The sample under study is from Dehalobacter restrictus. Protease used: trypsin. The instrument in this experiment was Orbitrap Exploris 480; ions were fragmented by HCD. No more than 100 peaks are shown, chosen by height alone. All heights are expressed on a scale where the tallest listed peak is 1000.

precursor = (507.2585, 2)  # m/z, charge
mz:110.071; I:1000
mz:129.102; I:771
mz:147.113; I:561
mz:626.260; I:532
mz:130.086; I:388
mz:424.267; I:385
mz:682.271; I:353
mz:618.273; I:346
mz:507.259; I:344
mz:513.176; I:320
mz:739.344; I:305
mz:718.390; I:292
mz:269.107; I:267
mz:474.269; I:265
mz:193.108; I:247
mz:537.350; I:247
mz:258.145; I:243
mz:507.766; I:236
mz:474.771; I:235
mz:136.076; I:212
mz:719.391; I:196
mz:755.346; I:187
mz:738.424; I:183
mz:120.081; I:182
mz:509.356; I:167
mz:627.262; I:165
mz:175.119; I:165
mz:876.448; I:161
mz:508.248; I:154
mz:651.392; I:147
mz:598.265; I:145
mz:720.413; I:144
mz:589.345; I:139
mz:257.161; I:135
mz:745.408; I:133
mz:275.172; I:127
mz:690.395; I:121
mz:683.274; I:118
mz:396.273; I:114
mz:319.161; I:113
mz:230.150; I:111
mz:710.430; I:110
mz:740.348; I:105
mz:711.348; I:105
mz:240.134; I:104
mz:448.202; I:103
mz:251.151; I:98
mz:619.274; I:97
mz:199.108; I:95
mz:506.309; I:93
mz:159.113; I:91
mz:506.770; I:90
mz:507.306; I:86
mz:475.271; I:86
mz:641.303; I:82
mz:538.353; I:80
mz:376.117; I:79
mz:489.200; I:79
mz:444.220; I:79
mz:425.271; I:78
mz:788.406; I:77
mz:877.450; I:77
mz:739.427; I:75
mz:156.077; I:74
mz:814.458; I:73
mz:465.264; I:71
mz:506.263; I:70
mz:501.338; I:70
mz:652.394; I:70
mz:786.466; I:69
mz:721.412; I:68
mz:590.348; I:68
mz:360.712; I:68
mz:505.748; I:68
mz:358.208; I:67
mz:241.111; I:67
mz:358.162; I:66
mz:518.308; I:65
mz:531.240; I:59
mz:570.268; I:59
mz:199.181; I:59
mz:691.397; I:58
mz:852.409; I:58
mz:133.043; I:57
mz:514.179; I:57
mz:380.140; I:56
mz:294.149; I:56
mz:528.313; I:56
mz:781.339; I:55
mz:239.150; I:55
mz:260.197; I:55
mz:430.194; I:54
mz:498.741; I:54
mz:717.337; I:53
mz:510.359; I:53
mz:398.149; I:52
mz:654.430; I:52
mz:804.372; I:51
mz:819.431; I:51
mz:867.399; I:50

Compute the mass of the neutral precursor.
Computed: 1012.502 Da. Method: (m/z − 1.00728) × 2.

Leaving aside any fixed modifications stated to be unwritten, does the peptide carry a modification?
None to report.

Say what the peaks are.
Imm-H (110.071), y1-18 (129.102), y1-17 (130.086), y1 (147.113), a2 (241.111), y2-18 (257.161), y2-17 (258.145), b2 (269.107), y2 (275.172), int(EDL) (358.162), int(MED) (376.117), b3-18 (380.140), b3 (398.149), int(MEDL) (489.200), parent-17(2+) (498.741), y4 (501.338), parent(2+) (507.259), b4 (513.176), b4+i (514.179), a5 (598.265), b5 (626.260), b5+i (627.262), a6 (711.348), b6 (739.344), b6+i (740.348), y6 (745.408), b7 (867.399), y7 (876.448), y7+i (877.450)

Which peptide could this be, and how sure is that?
HMEDLLQK, very high
Probable co-eluting peptide: RPGLINSVSM(ox)EGDK, charge 3, m/z 506.92; its peaks: y3 (319.161), b4 (424.267), y4 (448.202), b5 (537.350), b6 (651.392), y6 (682.271), b7 (738.424), y7 (781.339)